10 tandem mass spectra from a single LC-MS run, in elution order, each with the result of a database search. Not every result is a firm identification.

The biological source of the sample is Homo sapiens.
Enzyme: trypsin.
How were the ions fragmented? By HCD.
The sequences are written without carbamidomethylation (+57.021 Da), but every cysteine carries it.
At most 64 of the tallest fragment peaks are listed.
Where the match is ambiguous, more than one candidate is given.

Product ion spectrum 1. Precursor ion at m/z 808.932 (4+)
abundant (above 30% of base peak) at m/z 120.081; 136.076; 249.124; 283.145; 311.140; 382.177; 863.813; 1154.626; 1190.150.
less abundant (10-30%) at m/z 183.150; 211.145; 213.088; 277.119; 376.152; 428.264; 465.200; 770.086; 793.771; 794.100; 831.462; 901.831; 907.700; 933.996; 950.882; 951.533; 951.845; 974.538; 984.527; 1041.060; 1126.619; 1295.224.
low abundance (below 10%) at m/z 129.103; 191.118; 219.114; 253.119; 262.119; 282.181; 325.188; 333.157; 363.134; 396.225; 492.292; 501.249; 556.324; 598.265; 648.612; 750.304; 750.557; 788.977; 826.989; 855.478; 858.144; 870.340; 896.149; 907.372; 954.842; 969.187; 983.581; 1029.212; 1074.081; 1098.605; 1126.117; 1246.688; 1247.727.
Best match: FYAFNPLAGGLLTGKYKYEDKNGKQPVGR selected as M+1
Match confidence: 90%
Competing matches: n/a
Explained intensity: 72%
Species: Homo sapiens
Identified fragments: {"428.26": "y4", "556.32": "y5", "855.48": "y8", "983.58": "y9", "492.29": "y9++", "1098.61": "y10", "934.00": "y16++", "984.53": "y17++", "1041.06": "y18++", "1126.12": "y20++", "1154.63": "y21++", "770.09": "y21+++", "1190.15": "y22++", "793.77": "y22+++", "1246.69": "y23++", "831.46": "y23+++", "1295.22": "y24++", "863.81": "y24+++", "901.83": "y25+++", "974.54": "y27+++", "311.14": "b2", "382.18": "b3", "283.15": "a2", "183.15": "int PL-CO", "191.12": "int AF-CO", "211.15": "int PL", "219.11": "int AF", "262.12": "int FN", "282.18": "int PLA", "325.19": "int NPL", "333.16": "int AFN", "396.23": "int NPLA", "120.08": "imm. F", "136.08": "imm. Y", "794.10": "y22+++ isotope", "1126.62": "y20++ isotope"}

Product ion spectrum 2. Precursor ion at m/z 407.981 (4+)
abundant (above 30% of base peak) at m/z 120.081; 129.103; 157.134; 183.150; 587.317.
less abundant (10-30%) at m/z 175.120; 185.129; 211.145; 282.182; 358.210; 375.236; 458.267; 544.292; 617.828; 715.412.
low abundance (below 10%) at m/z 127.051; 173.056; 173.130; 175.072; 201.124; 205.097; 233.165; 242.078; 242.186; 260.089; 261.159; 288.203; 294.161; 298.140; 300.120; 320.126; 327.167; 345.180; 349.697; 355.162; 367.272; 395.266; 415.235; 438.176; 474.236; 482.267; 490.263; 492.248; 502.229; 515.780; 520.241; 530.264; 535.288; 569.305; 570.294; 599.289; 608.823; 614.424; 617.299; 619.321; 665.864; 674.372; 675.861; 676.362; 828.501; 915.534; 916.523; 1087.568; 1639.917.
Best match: AIPLFGN(+0.98)SLKPDSLR
Match confidence: 99%
Competing matches: n/a
Explained intensity: 86%
Species: Homo sapiens
Identified fragments: {"175.12": "y1", "288.20": "y2", "375.24": "y3", "490.26": "y4", "587.32": "y5", "294.16": "y5++", "715.41": "y6", "358.21": "y6++", "828.50": "y7", "915.53": "y8", "458.27": "y8++", "515.78": "y9++", "1087.57": "y10", "544.29": "y10++", "617.83": "y11++", "674.37": "y12++", "482.27": "y13+++", "185.13": "b2", "282.18": "b3", "395.27": "b4", "569.31": "y5-H2O", "570.29": "y5-NH3", "349.70": "y6-NH3++", "535.29": "y10-H2O++", "608.82": "y11-H2O++", "665.86": "y12-NH3++", "157.13": "a2", "367.27": "a4", "173.06": "int GN(+0.98)", "173.13": "int SL-CO", "183.15": "int IP-CO", "201.12": "int SL", "205.10": "int FG", "211.15": "int IP", "233.17": "int LF-CO", "242.08": "int GN(+0.98)S-H2O", "242.19": "int LK", "260.09": "int GN(+0.98)S", "261.16": "int LF", "300.12": "int PDS", "320.13": "int FGN(+0.98)", "415.24": "int PLFG", "530.26": "int PLFGN(+0.98)", "617.30": "int PLFGN(+0.98)S", "120.08": "imm. F"}

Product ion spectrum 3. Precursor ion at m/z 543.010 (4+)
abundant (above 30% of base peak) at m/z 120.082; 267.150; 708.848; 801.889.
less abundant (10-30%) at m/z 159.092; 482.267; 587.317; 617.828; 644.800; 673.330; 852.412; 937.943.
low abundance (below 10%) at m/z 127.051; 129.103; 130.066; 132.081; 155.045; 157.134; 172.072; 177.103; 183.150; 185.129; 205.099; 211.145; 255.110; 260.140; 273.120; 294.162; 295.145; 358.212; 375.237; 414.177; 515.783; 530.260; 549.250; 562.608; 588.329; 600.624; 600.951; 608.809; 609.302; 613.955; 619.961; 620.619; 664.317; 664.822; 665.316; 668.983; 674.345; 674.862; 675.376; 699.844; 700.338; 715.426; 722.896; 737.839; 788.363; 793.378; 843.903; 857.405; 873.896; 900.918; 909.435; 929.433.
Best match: FFGNTWAEMYRNRYWK
Match confidence: 90%
Competing matches: n/a
Explained intensity: 66%
Species: Homo sapiens
Identified fragments: {"608.81": "y8++", "673.33": "y9++", "708.85": "y10++", "801.89": "y11++", "852.41": "y12++", "909.44": "y13++", "937.94": "y14++", "295.15": "b2", "129.10": "y1-H2O", "664.82": "y9-NH3++", "699.84": "y10-H2O++", "700.34": "y10-NH3++", "793.38": "y11-NH3++", "843.90": "y12-NH3++", "900.92": "y13-NH3++", "929.43": "y14-NH3++", "549.25": "b5-H2O", "267.15": "a2", "172.07": "int GN", "177.10": "int FG-CO", "205.10": "int FG", "255.11": "int GNT-H2O", "273.12": "int GNT", "120.08": "imm. F", "159.09": "imm. W"}

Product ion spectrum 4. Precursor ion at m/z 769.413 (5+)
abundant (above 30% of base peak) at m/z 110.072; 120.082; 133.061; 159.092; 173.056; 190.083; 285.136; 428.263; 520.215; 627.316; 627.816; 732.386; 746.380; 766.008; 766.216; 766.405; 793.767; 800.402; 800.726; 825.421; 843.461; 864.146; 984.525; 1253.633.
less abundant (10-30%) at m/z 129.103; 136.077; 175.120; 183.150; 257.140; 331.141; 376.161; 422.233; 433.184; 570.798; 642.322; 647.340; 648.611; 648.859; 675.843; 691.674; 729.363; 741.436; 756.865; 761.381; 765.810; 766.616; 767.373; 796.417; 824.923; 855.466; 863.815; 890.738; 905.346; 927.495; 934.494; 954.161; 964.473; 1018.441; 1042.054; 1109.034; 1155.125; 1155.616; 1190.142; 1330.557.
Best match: HFGLRFYAFNPLAGGLLTGKYKYEDKNGKQPVGR selected as M+1
Match confidence: 80%
Competing matches: HFGLRFYAFNPLAGGLLTGKYKYEDKN(+0.98)GKQPVGR (5%)
The 1 Da shift has two readings: isotope or deamidation.
Species: Homo sapiens
Identified fragments under the best match: {"175.12": "y1", "428.26": "y4", "741.44": "y7", "984.53": "y17++", "1190.14": "y22++", "793.77": "y22+++", "863.82": "y24+++", "285.14": "b2", "1253.63": "b10", "627.32": "b10++", "675.84": "b11++", "732.39": "b12++", "796.42": "b14++", "824.92": "b15++", "257.14": "a2", "765.81": "prec-NH3^5", "110.07": "imm. H", "120.08": "imm. F", "136.08": "imm. Y", "627.82": "b10++ isotope", "766.01": "prec-NH3^5 isotope", "766.22": "prec-NH3^5 2nd isotope", "825.42": "b15++ isotope", "864.15": "y24+++ isotope"}

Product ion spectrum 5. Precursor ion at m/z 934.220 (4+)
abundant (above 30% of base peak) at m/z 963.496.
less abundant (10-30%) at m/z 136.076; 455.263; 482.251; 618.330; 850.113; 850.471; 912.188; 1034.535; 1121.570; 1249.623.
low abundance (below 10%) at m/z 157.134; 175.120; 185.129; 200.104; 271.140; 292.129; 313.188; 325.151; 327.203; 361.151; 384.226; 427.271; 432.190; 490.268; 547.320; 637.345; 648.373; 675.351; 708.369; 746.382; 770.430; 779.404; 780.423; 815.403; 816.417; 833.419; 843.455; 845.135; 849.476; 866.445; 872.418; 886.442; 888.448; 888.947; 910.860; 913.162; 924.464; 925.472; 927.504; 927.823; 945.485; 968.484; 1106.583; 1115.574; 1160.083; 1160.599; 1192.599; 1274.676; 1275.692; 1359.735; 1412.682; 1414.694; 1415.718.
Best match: YWKEHHFEGIALVEKALQAAYGASAPSMTSATLR
Match confidence: 90%
Competing matches: n/a
Explained intensity: 51%
Species: Homo sapiens
Identified fragments: {"175.12": "y1", "547.32": "y5", "648.37": "y6", "779.40": "y7", "866.45": "y8", "963.50": "y9", "482.25": "y9++", "1034.54": "y10", "1121.57": "y11", "1192.60": "y12", "1249.62": "y13", "1412.68": "y14", "924.46": "b25+++", "945.49": "y9-H2O", "925.47": "b15-H2O++", "157.13": "int IA-CO", "185.13": "int IA", "200.10": "int QA", "271.14": "int QAA", "292.13": "int AYG", "313.19": "int ALQ", "384.23": "int ALQA", "136.08": "imm. Y"}

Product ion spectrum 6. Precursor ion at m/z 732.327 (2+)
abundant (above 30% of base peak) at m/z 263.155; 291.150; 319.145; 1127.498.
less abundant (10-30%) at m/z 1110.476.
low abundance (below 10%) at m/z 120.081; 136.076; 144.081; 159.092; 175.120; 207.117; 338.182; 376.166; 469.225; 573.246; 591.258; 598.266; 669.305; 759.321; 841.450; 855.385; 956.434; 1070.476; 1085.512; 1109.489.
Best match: (+42.01)-FFGNTWAEMYR
Match confidence: 99%
Competing matches: n/a
Explained intensity: 58%
Species: Homo sapiens
Identified fragments: {"175.12": "y1", "338.18": "y2", "469.23": "y3", "598.27": "y4", "669.31": "y5", "855.39": "y6", "956.43": "y7", "1070.48": "y8", "1127.50": "y9", "1109.49": "y9-H2O", "1110.48": "y9-NH3", "319.15": "b2-H2O", "376.17": "b3-H2O", "591.26": "b5-H2O", "120.08": "imm. F", "136.08": "imm. Y", "159.09": "imm. W"}

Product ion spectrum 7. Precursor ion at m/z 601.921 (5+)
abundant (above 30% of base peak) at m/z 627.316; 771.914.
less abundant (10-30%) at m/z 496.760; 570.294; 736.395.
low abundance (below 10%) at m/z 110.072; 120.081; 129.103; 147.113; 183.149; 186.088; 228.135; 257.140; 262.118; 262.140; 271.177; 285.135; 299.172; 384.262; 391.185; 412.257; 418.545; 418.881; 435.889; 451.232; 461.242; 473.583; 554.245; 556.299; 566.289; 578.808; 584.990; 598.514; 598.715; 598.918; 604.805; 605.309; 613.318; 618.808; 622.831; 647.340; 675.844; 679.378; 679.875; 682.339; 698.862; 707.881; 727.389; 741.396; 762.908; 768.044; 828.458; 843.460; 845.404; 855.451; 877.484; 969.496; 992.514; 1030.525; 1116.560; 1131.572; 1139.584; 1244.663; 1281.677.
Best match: HFGLRFYAFNPLAGGLLTGKYKYEDK
Match confidence: 99%
Competing matches: n/a
Explained intensity: 87%
Species: Homo sapiens
Identified fragments: {"147.11": "y1", "262.14": "y2", "391.19": "y3", "554.25": "y4", "682.34": "y5", "845.40": "y6", "1030.53": "y8", "1131.57": "y9", "566.29": "y9++", "1244.66": "y10", "622.83": "y10++", "679.38": "y11++", "707.88": "y12++", "736.40": "y13++", "771.91": "y14++", "828.46": "y15++", "584.99": "y16+++", "285.14": "b2", "461.24": "b7++", "992.51": "b8", "496.76": "b8++", "1139.58": "b9", "570.29": "b9++", "627.32": "b10++", "418.55": "b10+++", "675.84": "b11++", "129.10": "y1-H2O", "727.39": "y13-H2O++", "762.91": "y14-H2O++", "618.81": "b10-NH3++", "257.14": "a2", "598.51": "prec-NH3^5", "186.09": "int AGG", "228.14": "int GGL", "262.12": "int FN", "299.17": "int LAGG", "110.07": "imm. H", "120.08": "imm. F", "418.88": "b10+++ isotope", "598.72": "prec-NH3^5 isotope", "598.92": "prec-NH3^5 2nd isotope", "679.88": "y11++ isotope"}

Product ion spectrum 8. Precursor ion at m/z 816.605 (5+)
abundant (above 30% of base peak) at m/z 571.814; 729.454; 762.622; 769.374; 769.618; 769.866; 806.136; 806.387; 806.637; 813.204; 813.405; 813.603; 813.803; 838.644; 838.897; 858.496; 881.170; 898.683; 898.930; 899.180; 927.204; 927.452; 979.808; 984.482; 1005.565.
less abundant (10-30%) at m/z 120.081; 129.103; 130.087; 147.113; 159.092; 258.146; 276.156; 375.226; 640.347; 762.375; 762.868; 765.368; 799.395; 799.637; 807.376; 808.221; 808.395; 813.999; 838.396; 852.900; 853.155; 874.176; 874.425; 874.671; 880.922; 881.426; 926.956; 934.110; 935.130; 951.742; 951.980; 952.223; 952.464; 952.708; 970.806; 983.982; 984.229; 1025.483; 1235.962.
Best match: (-17.03)-QPVGRFFGNTWAEMYRNRYWKEHHFEGIALVEK
Match confidence: 90%
Competing matches: n/a
Explained intensity: 28%
Species: Homo sapiens
Identified fragments: {"147.11": "y1", "276.16": "y2", "375.23": "y3", "729.45": "y7", "858.50": "y8", "1005.57": "y9", "571.81": "y10++", "640.35": "y11++", "934.11": "b22+++", "979.81": "b23+++", "1025.48": "b24+++", "129.10": "y1-H2O", "130.09": "y1-NH3", "258.15": "y2-H2O", "813.20": "prec-NH3^5", "120.08": "imm. F", "159.09": "imm. W", "813.41": "prec-NH3^5 isotope", "813.60": "prec-NH3^5 2nd isotope", "813.80": "prec-NH3^5 3rd isotope"}

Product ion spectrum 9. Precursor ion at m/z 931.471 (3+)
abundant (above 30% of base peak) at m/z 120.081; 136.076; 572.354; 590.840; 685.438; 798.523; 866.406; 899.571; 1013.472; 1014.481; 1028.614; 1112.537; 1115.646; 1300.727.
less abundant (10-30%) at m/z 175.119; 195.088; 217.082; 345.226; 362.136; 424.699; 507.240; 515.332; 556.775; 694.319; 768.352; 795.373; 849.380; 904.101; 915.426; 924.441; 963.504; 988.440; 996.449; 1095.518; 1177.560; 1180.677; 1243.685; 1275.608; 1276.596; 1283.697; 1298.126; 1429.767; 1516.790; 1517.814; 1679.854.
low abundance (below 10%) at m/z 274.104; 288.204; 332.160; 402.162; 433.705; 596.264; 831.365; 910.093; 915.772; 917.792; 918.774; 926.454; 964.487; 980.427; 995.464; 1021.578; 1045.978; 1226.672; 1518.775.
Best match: (+42.01)-GHTEIDTAFVYSEGQSETILGGLGLR
Match confidence: 90%
Competing matches: n/a
Explained intensity: 55%
Species: Homo sapiens
Identified fragments: {"175.12": "y1", "288.20": "y2", "345.23": "y3", "515.33": "y5", "572.35": "y6", "685.44": "y7", "798.52": "y8", "899.57": "y9", "1028.61": "y10", "1115.65": "y11", "1300.73": "y13", "1429.77": "y14", "1516.79": "y15", "1679.85": "y16", "963.50": "y18++", "1276.60": "b11", "1226.67": "y12-NH3", "1283.70": "y13-NH3", "849.38": "b8-H2O", "996.45": "b9-H2O", "1095.52": "b10-H2O", "217.08": "int DT", "274.10": "int SEG", "402.16": "int SEGQ", "120.08": "imm. F", "136.08": "imm. Y"}

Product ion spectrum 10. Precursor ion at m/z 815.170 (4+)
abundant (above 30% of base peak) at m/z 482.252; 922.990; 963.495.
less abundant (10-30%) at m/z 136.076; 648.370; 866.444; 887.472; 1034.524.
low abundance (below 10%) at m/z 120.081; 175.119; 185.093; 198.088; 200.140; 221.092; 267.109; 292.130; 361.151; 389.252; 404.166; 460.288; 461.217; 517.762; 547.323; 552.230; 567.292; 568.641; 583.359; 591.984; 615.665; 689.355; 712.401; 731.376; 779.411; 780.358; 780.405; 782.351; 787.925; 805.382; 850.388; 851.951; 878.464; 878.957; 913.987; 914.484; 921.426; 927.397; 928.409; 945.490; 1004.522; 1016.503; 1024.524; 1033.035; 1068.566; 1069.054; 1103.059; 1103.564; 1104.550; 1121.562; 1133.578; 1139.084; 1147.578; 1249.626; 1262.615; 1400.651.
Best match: EHHFEGIALVEKALQAAYGASAPSMTSATLR selected as M+1
Match confidence: 90%
Competing matches: n/a
Explained intensity: 85%
Species: Homo sapiens
Identified fragments: {"175.12": "y1", "389.25": "y3", "460.29": "y4", "547.32": "y5", "648.37": "y6", "779.41": "y7", "866.44": "y8", "963.50": "y9", "482.25": "y9++", "1121.56": "y11", "1249.63": "y13", "267.11": "b2", "404.17": "b3", "850.39": "b7", "921.43": "b8", "461.22": "b8++", "517.76": "b9++", "1133.58": "b10", "567.29": "b10++", "1262.62": "b11", "731.38": "b13++", "787.93": "b14++", "851.95": "b15++", "887.47": "b16++", "591.98": "b16+++", "922.99": "b17++", "615.67": "b17+++", "1004.52": "b18++", "1033.04": "b19++", "1147.58": "b22++", "945.49": "y9-H2O", "1103.56": "y11-H2O", "1104.55": "y11-NH3", "1016.50": "b9-H2O", "878.46": "b16-H2O++", "878.96": "b16-NH3++", "913.99": "b17-H2O++", "914.48": "b17-NH3++", "1024.52": "b19-NH3++", "1103.06": "b21-H2O++", "1139.08": "b22-NH3++", "185.09": "int PS", "200.14": "int KA", "221.09": "int YG", "292.13": "int AYG", "120.08": "imm. F", "136.08": "imm. Y"}